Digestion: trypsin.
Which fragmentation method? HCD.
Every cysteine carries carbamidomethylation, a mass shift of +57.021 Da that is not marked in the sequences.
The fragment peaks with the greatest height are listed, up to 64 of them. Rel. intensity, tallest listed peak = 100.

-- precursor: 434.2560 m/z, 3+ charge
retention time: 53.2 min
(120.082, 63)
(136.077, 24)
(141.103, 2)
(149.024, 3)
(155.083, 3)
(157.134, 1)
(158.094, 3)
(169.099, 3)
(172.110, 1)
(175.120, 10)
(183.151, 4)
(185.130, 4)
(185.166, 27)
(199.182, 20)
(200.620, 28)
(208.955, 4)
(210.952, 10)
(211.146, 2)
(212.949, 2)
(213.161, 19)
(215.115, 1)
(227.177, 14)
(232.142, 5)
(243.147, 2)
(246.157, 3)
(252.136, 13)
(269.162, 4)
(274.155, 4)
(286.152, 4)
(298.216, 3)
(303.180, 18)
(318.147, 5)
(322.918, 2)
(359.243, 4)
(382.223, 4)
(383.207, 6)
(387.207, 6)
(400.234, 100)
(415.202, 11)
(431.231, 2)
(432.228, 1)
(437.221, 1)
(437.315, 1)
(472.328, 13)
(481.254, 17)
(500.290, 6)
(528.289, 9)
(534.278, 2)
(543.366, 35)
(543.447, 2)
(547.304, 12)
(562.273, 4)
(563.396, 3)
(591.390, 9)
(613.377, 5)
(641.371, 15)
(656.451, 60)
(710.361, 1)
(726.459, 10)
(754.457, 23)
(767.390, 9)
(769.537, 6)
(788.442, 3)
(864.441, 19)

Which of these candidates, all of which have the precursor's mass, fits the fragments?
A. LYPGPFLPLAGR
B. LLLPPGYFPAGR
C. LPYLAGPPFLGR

Answer B: LLLPPGYFPAGR. The number of matched b and y ions is 6 for A, 15 for B and 3 for C.

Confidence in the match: 0.99
Peak labels: immonium F = 120.082, immonium Y = 136.077, internal PA-CO = 141.103, internal PG = 155.083, y1-NH3 = 158.094, internal PA = 169.099, y1 = 175.120, internal LP-CO = 183.151, a2 = 199.182, y4 2+ = 200.620, internal LP = 211.146, y2-NH3 = 215.115, b2 = 227.177, y2 = 232.142, internal PPG = 252.136, y5 2+ = 274.155, y3-NH3 = 286.152, y3 = 303.180, internal PGY = 318.147, y4-H2O = 382.223, y4-NH3 = 383.207, y4 = 400.234, internal PPGY = 415.202, b4 = 437.315, y9 2+ = 481.254, y5 = 547.304, internal PPGYF = 562.273, a6 = 563.396, b6 = 591.390, y6 = 710.361, a7 = 726.459, b7 = 754.457, y7 = 767.390, y8 = 864.441